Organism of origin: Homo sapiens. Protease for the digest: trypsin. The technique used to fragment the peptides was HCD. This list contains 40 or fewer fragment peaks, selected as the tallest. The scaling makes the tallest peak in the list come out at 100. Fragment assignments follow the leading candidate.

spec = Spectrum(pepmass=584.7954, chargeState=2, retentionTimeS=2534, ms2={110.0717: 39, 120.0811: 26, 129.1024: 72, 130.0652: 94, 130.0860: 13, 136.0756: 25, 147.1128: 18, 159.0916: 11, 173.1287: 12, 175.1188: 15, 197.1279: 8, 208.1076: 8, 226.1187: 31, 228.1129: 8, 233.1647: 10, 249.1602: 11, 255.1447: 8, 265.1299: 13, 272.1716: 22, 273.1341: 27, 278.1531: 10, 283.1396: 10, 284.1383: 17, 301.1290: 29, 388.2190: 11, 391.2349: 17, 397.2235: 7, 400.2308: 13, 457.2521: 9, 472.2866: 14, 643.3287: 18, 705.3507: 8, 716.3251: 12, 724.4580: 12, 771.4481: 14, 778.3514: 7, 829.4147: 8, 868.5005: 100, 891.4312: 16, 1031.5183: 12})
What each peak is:
y1 +K 147.1128
y2 +M 278.1531
y3 +L 391.2349
y9 1031.5183
b2 +HY 301.1290
b7 778.3514
b8 +L 891.4312
y1-H2O 129.1024
y1-NH3 130.0860
a2 273.1341
imm H 110.0717
imm Y 136.0756
First choice: HYSGIYGLMK (more likely than not, 65%); HYSGLYGLMK (less likely, 30%)